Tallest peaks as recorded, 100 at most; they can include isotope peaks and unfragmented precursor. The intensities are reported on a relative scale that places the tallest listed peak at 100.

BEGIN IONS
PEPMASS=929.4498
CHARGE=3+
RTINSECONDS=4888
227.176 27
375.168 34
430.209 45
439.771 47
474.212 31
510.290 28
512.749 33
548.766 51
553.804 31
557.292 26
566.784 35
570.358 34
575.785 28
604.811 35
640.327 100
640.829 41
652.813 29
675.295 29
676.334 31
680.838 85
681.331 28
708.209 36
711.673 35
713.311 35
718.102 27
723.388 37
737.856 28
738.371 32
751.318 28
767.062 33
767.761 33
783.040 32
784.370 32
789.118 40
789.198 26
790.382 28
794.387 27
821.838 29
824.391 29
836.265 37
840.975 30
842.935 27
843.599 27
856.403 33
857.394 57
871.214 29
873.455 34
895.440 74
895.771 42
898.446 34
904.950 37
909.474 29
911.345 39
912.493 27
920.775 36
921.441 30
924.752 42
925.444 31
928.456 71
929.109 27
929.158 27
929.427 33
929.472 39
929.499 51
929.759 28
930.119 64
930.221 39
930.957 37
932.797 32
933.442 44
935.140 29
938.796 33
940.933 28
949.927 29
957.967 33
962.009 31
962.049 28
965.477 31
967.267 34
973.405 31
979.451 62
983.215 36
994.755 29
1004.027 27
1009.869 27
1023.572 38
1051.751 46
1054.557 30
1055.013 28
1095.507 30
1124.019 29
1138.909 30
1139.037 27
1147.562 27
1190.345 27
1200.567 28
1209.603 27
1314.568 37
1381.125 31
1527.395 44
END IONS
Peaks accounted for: 676.33 y5, 979.45 y8 +SDT, 680.84 y12++, 856.40 b9, 1095.51 b12 +PAA
Peptide call: M[+15.9949]PGTDAPGIPAALAFGPQVSDTLLDC[+57.0215]R (prob. 0.55)

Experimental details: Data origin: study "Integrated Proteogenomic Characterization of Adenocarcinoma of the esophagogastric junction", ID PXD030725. The specimen is from Homo sapiens. Sample details: material: esophagogastric junction tissue. The digesting enzyme was trypsin. Note that the instrument was autoflex.